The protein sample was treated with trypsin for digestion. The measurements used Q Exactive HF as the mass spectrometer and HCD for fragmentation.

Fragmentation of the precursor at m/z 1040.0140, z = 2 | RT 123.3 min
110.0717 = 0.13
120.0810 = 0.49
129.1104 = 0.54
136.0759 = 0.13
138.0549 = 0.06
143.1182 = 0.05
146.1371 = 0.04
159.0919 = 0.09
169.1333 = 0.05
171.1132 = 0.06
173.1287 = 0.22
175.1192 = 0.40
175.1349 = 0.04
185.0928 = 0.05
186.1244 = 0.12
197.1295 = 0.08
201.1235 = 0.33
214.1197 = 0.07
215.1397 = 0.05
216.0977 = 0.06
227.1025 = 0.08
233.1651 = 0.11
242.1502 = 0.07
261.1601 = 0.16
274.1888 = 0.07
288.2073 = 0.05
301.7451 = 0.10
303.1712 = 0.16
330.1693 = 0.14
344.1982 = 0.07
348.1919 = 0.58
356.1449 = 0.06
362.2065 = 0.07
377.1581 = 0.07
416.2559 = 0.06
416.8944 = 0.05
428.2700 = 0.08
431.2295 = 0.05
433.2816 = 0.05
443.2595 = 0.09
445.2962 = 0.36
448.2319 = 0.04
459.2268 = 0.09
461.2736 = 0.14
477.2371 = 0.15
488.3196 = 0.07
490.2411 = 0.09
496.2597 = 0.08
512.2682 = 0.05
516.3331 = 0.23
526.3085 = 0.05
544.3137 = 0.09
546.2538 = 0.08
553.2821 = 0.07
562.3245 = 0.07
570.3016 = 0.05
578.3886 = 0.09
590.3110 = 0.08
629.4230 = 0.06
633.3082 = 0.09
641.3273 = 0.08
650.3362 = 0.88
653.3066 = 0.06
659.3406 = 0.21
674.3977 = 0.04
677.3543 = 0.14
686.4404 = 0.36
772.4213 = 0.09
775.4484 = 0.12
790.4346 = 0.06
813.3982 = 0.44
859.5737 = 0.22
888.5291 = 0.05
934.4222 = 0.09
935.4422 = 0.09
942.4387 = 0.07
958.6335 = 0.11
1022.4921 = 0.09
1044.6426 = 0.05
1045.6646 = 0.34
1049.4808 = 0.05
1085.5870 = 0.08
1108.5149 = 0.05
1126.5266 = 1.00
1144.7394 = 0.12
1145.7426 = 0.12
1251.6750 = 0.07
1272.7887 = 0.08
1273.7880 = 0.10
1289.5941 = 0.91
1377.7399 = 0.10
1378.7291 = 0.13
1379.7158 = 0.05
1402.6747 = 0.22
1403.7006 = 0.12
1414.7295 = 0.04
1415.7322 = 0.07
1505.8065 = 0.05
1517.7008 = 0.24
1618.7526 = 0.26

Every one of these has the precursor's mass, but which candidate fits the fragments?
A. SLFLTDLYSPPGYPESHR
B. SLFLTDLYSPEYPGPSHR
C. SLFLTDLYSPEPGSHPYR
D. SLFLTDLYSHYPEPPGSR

It's B: SLFLTDLYSPEYPGPSHR. In terms of matched b and y ions, the counts are 13 for A, 17 for B, 14 for C and 12 for D.

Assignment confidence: 0.99
Interpreted peaks: 1126.5266 y(10), 1289.5941 y(11), 650.3362 y(6), 348.1919 b(3), 120.0810 F immonium, 813.3982 y(7), 175.1192 y(1), 201.1235 b(2), 1618.7526 y(14), 1517.7008 y(13), 1402.6747 y(12), 173.1287 a(2), 659.3406 b(6)-H2O, 261.1601 LF internal, 477.2371 FLTD internal, 677.3543 b(6), 461.2736 b(4), 136.0759 Y immonium, 110.0717 H immonium, 233.1651 LF-CO internal, 633.3082 y(6)-NH3, 443.2595 b(4)-H2O, 772.4213 b(7)-H2O, 544.3137 b(5)-H2O, 227.1025 PE internal, 496.2597 y(4), 197.1295 LT-H2O internal, 562.3245 b(5), 362.2065 FLT internal, 553.2821 y(5), 942.4387 y(8), 344.1982 FLT-H2O internal, 790.4346 b(7), 185.0928 SP internal, 433.2816 a(4), 215.1397 LT internal, 1108.5149 y(10)-H2O